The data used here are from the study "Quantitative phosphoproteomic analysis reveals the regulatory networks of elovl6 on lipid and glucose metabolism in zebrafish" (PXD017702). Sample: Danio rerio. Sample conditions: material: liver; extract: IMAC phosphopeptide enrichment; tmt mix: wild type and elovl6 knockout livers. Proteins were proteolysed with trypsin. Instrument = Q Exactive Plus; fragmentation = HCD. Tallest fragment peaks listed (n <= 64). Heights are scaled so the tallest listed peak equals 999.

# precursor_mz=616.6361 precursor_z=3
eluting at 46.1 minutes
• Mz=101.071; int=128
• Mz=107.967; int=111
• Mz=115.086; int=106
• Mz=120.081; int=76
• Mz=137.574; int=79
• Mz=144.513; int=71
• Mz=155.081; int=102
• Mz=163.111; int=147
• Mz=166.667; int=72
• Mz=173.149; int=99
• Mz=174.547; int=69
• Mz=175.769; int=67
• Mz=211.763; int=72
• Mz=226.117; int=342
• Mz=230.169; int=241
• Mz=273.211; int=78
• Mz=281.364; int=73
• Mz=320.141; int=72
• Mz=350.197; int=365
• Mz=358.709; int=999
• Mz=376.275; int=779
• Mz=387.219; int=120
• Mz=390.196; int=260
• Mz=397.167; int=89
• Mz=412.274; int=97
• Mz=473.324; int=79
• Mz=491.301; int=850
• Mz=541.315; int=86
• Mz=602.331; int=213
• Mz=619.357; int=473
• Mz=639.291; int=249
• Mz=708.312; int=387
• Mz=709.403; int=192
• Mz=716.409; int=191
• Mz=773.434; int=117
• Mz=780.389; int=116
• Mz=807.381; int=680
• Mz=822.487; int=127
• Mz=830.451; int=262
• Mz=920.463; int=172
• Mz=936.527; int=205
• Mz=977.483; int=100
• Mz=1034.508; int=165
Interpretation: [+229.1629]-S[+79.9663]LES[+79.9663]VLGGPQDK[+229.1629] (0.99)
Theoretical neutral mass: 1846.8885 Da
Bonds covered: 8 of 11
Protein: Non-receptor tyrosine-protein kinase TNK1 isoform X1 (tnk1, A0A8M2BJK0)
Position in protein: 497-508
Observed mass: 1846.886 Da
Labelled peaks: 376.28 -> y1 | 491.30 -> y2 | 619.36 -> y3 | 716.41 -> y4 | 358.71 -> y4++ | 773.43 -> y5 | 387.22 -> y5++ | 830.45 -> y6 | 397.17 -> b1 | 639.29 -> b3 | 602.33 -> y3-NH3 | 350.20 -> y4-NH3++ | 412.27 -> b2-H3PO4 | 541.32 -> b3-H3PO4 | 708.31 -> b4-H3PO4 | 807.38 -> b5-H3PO4 | 920.46 -> b6-H3PO4 | 977.48 -> b7-H3PO4 | 1034.51 -> b8-H3PO4 | 155.08 -> int. GP | 226.12 -> int. PQ | 101.07 -> Imm-Q | 230.17 -> tag ion